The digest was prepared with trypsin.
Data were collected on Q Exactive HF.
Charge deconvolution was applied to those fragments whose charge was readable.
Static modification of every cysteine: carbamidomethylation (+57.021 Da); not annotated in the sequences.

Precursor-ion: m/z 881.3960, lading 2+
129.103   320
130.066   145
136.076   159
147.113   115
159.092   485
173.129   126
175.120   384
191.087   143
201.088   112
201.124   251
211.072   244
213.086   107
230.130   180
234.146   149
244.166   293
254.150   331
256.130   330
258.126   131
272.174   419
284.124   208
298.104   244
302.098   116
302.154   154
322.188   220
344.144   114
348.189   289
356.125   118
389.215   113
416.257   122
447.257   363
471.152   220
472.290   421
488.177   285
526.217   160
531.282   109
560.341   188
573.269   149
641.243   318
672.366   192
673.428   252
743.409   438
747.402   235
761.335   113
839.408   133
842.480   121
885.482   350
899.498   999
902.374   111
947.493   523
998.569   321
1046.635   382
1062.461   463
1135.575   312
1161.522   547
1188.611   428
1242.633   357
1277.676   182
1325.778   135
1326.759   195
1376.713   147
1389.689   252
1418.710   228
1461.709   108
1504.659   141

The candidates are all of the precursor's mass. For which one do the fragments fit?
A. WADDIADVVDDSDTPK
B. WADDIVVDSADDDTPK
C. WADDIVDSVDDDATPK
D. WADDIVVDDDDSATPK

Answer: C (WADDIVDSVDDDATPK).

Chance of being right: 99%
Peaks accounted for:
| m/z | ion |
|---|---|
| 129.103 | y1-18 |
| 147.113 | y1 |
| 159.092 | Imm-W |
| 230.130 | a2 |
| 244.166 | y2 |
| 258.126 | b2 |
| 416.257 | y4 |
| 488.177 | b4 |
| 531.282 | y5 |
| 761.335 | y7 |
| 902.374 | b8 |
| 1062.461 | y10 |
| 1161.522 | y11 |
| 1504.659 | y14 |